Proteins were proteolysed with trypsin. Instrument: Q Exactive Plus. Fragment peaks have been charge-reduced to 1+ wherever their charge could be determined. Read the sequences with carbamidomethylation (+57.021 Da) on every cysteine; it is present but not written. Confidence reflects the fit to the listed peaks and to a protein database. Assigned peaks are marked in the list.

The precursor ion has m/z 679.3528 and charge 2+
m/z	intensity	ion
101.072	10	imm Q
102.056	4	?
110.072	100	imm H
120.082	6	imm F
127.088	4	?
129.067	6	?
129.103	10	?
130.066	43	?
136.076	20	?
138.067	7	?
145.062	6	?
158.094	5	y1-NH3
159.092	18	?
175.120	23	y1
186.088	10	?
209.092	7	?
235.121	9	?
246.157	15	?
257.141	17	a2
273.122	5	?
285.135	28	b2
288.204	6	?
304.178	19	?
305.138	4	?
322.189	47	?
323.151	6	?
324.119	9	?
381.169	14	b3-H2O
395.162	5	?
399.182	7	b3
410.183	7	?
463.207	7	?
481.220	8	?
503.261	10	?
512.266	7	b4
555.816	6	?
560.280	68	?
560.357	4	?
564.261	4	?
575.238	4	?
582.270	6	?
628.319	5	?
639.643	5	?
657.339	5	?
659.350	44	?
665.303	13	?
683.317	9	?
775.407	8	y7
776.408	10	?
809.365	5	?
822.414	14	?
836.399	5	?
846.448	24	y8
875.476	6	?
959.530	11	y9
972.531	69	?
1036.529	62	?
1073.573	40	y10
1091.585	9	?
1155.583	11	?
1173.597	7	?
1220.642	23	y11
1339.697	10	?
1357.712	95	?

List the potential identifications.
HFNIAASSLQNR
Estimated probability: 0.99

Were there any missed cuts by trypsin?
None were missed.

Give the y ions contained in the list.
y1, y7, y8, y9, y10 and y11.